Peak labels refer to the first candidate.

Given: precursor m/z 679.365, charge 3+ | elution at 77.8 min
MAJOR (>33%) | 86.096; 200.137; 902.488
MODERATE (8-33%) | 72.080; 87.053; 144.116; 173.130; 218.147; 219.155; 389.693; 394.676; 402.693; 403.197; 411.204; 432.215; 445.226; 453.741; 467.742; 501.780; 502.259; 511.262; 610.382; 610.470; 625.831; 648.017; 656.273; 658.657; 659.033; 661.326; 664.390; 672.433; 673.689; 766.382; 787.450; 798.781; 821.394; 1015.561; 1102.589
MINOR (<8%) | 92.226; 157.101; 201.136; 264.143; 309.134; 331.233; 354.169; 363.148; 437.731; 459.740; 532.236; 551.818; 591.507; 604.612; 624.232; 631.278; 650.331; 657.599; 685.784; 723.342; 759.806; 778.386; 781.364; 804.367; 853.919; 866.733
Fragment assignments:
m/z 72.080: immonium V
m/z 86.096: immonium L/I
m/z 87.053: a1
m/z 200.137: a2
m/z 218.147: y2
m/z 331.233: y3
m/z 402.693: b7-NH3 2+
m/z 403.197: b7-NH3 2+ isotope
m/z 411.204: b7 2+
m/z 467.742: b8 2+
m/z 502.259: b9-H2O 2+
m/z 511.262: b9 2+
m/z 650.331: b5
m/z 672.433: y6
m/z 673.689: precursor-NH3 3+
m/z 723.342: b13-H2O 2+
m/z 787.450: y7
m/z 804.367: b7-NH3
m/z 821.394: b7
m/z 902.488: y8
m/z 1015.561: y9
m/z 1102.589: y10
Peptide call: NIK(+43.01)HNGNISLDDVIEIAK
Estimated probability: 0.75
Competing matches: (+43.01)-NIKHNGNISLDDVIEIAK - 0.10
Positional isomers that this scan does not fully resolve.

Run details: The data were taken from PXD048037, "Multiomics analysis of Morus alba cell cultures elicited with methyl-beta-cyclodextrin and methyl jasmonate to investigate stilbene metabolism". Sample origin: Morus alba. Recorded for this sample: material: suspension culture cells; extract: total protein, phenol extraction, tryptic digest. Peptides were generated by digestion with trypsin. Precursors were fragmented using CID; instrument: 6550 iFunnel Q-TOF LC/MS.